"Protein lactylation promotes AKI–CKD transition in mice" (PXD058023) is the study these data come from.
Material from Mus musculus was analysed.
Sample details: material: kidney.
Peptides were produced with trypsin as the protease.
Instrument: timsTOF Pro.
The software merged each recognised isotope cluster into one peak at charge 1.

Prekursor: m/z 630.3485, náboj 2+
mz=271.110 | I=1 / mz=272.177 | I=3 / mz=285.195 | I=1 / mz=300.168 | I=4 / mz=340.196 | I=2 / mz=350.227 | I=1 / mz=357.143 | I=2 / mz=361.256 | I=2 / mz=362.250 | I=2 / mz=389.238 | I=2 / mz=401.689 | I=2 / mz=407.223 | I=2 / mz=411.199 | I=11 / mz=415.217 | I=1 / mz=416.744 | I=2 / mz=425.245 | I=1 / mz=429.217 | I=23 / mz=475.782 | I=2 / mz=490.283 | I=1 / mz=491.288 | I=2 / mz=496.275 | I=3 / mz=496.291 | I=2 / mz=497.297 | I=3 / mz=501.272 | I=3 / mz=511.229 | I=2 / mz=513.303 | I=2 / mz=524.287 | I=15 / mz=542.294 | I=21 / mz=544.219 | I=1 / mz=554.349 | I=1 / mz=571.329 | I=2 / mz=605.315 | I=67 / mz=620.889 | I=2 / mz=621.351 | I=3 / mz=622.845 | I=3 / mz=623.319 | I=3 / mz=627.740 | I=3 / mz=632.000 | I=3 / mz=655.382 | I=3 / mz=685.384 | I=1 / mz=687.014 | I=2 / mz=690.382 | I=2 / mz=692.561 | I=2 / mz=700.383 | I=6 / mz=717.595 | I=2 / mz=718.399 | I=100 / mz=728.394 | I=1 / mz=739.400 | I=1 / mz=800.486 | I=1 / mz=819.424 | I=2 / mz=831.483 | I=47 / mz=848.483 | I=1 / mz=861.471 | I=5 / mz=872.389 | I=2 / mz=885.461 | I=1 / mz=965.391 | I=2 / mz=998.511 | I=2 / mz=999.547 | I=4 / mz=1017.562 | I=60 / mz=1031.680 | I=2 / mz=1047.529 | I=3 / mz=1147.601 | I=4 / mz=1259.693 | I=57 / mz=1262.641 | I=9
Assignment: ELWIIDEK(+86.04)K, 0.75 or ELWIIDEKK(+86.04), 0.10
Localization is not certain.
Protein match: Electron transfer flavoprotein-ubiquinone oxidoreductase, mitochondrial (Etfdh, Q921G7)
Location: 276-284
Organism: Mus musculus
Precursor neutral mass: 1258.682 Da
Peak annotations (best match):
b3-H2O	411.199
b3	429.217
y3	490.283
b4-H2O	524.287
b4	542.294
y4	605.315
b5	655.382
y5-H2O	700.383
y5	718.399
y6	831.483
y7-H2O	999.547
y7	1017.562
precursor	1259.693